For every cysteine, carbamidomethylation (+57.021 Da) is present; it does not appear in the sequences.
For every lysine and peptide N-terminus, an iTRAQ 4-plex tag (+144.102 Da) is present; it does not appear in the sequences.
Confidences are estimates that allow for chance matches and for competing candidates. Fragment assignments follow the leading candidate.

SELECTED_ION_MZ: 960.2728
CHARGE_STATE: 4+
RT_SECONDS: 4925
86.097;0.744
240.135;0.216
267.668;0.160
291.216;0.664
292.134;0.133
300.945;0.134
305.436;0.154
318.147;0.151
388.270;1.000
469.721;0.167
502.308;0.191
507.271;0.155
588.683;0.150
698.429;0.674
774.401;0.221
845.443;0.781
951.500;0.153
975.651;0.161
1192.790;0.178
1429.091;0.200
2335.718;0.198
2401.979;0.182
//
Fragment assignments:
291.216 y1 +K
388.270 y2 +P
502.308 y3 +N
698.429 y5 +PV
774.401 b6
845.443 b7 +A
240.135 internal APA
86.097 immonium L/I
Likeliest peptide: TIATENAPAAIGPYVQGVDLGNMIITSGQIPVNPK - 60%; something else - 40%

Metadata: Sample conditions: organism: Helicobacter pylori. Proteolytic enzyme: trypsin.